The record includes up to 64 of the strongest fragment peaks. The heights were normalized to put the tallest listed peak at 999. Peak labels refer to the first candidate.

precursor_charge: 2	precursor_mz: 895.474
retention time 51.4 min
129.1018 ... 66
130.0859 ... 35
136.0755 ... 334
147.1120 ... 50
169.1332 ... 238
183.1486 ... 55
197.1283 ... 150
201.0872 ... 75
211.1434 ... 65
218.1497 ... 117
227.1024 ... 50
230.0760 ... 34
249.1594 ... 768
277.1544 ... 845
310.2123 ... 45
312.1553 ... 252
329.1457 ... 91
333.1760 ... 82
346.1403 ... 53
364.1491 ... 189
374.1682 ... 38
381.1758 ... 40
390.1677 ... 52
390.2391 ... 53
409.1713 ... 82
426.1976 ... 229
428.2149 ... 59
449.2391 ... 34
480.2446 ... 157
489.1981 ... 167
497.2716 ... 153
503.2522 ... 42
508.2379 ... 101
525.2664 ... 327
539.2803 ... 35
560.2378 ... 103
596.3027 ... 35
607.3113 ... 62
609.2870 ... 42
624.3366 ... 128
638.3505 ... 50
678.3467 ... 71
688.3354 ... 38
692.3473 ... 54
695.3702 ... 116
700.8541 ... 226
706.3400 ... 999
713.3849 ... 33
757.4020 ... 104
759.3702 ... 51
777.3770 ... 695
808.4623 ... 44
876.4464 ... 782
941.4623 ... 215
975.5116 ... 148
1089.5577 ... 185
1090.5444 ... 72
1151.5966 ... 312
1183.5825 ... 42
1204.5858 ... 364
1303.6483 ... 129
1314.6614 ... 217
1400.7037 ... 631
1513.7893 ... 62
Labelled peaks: 129.1018 y1-H2O | 130.0859 y1-NH3 | 136.0755 Y immonium | 147.1120 y1 | 169.1332 int PV-CO | 183.1486 int LP-CO | 197.1283 int PV | 211.1434 int LP | 218.1497 y2 | 227.1024 int PE | 230.0760 int DN | 249.1594 a2 | 277.1544 b2 | 310.2123 int LPV | 312.1553 int PVD | 329.1457 int VDN | 333.1760 y3 | 374.1682 int PEF | 390.2391 b3 | 426.1976 int PVDN | 428.2149 int VDNV | 480.2446 y4 | 489.1981 int PEFD | 525.2664 int PVDNV | 560.2378 int PEFDA | 609.2870 y5 | 624.3366 int PVDNVV | 688.3354 y6-H2O | 692.3473 y13-NH3 2+ | 700.8541 y13 2+ | 706.3400 y6 | 757.4020 y14 2+ | 759.3702 y7-H2O | 777.3770 y7 | 876.4464 y8 | 975.5116 y9 | 1089.5577 y10 | 1204.5858 y11 | 1303.6483 y12 | 1400.7037 y13 | 1513.7893 y14
Rank 1: LYLPVDNVVAPEFDAK
ID confidence: 99%
Monoisotopic mass: 1788.9298 Da
Bonds covered: 14 of 15
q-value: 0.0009
Protein: Phosphoglycerate kinase (pgk, E6MEK8)
Location: 262-277
Organism: Pseudoramibacter alactolyticus
Precursor neutral mass: 1788.933 Da
Residues whose order the peaks leave open: L1-Y2

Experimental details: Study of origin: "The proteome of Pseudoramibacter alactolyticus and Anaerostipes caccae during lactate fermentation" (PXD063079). Species in the dataset: Anaerostipes caccae and Pseudoramibacter alactolyticus. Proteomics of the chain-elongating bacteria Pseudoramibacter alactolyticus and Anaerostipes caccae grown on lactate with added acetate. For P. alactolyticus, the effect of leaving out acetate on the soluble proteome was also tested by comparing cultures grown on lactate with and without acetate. Digest: trypsin. Data were collected with HCD fragmentation on Q Exactive.